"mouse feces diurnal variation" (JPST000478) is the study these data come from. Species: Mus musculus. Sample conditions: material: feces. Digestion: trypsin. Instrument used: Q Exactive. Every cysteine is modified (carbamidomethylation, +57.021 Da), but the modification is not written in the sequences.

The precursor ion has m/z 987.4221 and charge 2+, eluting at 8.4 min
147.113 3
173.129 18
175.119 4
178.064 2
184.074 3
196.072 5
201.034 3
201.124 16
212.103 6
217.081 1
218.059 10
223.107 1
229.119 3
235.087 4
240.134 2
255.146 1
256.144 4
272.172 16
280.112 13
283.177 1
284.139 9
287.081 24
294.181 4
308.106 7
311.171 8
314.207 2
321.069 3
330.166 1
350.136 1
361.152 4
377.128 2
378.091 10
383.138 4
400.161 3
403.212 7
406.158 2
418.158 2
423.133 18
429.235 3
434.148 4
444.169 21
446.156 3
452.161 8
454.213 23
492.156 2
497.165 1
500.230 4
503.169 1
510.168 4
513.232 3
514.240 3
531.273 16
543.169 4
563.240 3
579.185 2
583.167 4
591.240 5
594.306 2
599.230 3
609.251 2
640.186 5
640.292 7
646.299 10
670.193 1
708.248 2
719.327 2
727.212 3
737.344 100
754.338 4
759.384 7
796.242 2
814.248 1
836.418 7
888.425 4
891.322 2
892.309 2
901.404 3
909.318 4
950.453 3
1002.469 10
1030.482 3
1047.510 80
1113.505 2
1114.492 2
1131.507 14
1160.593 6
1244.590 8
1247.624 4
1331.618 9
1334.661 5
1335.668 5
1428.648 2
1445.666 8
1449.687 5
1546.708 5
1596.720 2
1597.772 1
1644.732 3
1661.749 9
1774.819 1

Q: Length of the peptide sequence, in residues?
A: 16 residues in total.

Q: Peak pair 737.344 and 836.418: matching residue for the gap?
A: With a residue mass of 99.068, valine (V) matches the gap of 99.074.

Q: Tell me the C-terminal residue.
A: Lysine, symbol K.

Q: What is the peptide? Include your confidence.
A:
1) GCCFDSSIPNVPWCFK (very strong)

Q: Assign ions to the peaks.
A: 147.113 y1; 173.129 internal-SI-CO; 201.124 internal-SI; 212.103 internal-PN; 218.059 b2; 256.144 internal-PW-CO; 280.112 internal-CF-CO; 284.139 internal-PW; 294.181 y2; 308.106 internal-CF; 311.171 internal-PNV; 321.069 internal-CC; 350.136 internal-FDS; 378.091 b3; 423.133 internal-CFD; 444.169 internal-PWC; 454.213 y3; 510.168 internal-CFDS; 583.167 internal-CCFD; 591.240 internal-PWCF; 594.306 internal-PNVPW; 640.186 b5; 640.292 y4; 727.212 b6; 737.344 y5; 754.338 internal-PNVPWC; 796.242 b7-H2O; 814.248 b7; 836.418 y6; 909.318 b8-H2O; 950.453 y7; 1030.482 y8-NH3; 1047.510 y8; 1160.593 y9; 1247.624 y10; 1334.661 y11; 1335.668 y11 iso1; 1449.687 y12

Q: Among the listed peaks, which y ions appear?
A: y1, y2, y3, y4, y5, y6, y7, y8, y9, y10, y11 and y12.

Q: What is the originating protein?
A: Trefoil factor 3 (Tff3, Q62395), residues 57 to 72.

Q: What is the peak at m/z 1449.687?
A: m/z 1449.687 = y12; the last 12 residues (DSSIPNVPWCFK), charge 1+.

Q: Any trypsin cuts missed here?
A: It has none.